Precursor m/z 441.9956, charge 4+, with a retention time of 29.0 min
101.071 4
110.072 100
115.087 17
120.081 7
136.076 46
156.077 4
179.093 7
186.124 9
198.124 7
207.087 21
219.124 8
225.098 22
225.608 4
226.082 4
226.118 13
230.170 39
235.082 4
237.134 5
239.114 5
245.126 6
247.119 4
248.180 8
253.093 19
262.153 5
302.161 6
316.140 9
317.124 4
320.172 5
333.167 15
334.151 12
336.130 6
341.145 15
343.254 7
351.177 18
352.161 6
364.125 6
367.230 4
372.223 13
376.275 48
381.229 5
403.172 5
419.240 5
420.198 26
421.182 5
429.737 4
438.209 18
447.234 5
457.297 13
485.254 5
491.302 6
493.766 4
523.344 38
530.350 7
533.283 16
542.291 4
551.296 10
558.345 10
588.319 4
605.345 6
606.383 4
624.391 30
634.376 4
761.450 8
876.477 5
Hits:
* NVHSILPQDHTFK[TMT6plex]: firm, 99%
Molecular formula: C77[13C]4H126N21[15N]O22; Calculated mass: 1763.9522 Da; Neutral mass: 1763.953 Da; Residues whose order the peaks leave open: N1-H3, L6-Q8
Assigned peaks: 101.071 -> imm(Q); 110.072 -> imm(H); 120.081 -> imm(F); 186.124 -> a2+; 198.124 -> internal PQ-CO; 207.087 -> internal HS-H2O; 225.098 -> internal HS; 226.118 -> internal PQ; 230.170 -> whole tag; 237.134 -> internal VH; 239.114 -> internal HT; 253.093 -> internal DH; 333.167 -> b3-H2O+; 334.151 -> b3-NH3+; 341.145 -> internal PQD; 351.177 -> b3+; 372.223 -> y4-H2O++; 376.275 -> y1+; 381.229 -> y4++; 420.198 -> b4-H2O+; 421.182 -> b4-NH3+; 429.737 -> y5-H2O++; 438.209 -> b4+; 523.344 -> y2+; 533.283 -> b5-H2O+; 542.291 -> y7-H2O++; 551.296 -> b5+; 606.383 -> y3-H2O+; 624.391 -> y3+; 761.450 -> y4+; 876.477 -> y5+

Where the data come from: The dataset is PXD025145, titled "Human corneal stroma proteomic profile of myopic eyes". Derived from Homo sapiens. Experimental condition: run type: fraction series; material: corneal stroma tissue (surgical lenticule); clinical group: myopia; tmt channels: low myopia (3 pools) and high myopia (3 pools); fraction: fraction 8. Proteolysis was carried out with trypsin. MS instrument: Q Exactive | fragmentation: HCD.